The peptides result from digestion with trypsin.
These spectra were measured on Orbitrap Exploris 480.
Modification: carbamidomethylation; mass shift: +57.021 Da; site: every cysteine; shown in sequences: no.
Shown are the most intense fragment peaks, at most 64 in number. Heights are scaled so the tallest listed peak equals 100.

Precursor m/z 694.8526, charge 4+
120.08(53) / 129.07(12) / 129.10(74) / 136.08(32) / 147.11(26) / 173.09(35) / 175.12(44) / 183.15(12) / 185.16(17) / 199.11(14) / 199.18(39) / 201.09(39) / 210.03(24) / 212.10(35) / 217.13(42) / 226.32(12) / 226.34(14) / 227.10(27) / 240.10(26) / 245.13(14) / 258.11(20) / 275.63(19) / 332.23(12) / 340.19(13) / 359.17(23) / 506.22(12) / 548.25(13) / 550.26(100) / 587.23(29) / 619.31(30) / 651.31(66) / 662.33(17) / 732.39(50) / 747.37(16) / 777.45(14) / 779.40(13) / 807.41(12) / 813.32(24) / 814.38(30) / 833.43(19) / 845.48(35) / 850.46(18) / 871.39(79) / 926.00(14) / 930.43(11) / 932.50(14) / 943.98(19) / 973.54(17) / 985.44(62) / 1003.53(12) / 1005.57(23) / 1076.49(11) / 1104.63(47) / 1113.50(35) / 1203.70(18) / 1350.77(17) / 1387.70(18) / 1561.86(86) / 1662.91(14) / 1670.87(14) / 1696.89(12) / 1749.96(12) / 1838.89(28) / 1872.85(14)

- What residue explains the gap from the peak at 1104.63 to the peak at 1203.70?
  The difference is 99.07, which corresponds to valine (V), residue mass 99.07.

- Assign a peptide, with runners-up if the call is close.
  AEEQEPELTSTPNFVVEVTKTDGKK (99%)

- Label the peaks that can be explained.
  immonium F = 120.08 | y1-H2O = 129.10 | y1 = 147.11 | a2 = 173.09 | b2 = 201.09 | y3 = 332.23 | PEL internal = 340.19 | PNF internal = 359.17 | b5 = 587.23 | y7 = 777.45 | b7 = 813.32 | y17²⁺ = 926.00 | y18-H2O²⁺ = 973.54 | y9 = 1005.57 | y10 = 1104.63 | y11 = 1203.70 | y12 = 1350.77 | y14 = 1561.86 | y15 = 1662.91

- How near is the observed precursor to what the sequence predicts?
  Theoretical m/z 694.8526; mass error -0.1 ppm.

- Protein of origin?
  Complement component 1 Q subcomponent-binding protein, mitochondrial (C1qbp, O35796), residues 153 to 177.

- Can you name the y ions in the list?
  y1, y3, y7, y9, y10, y11, y12, y14, y15 and y17.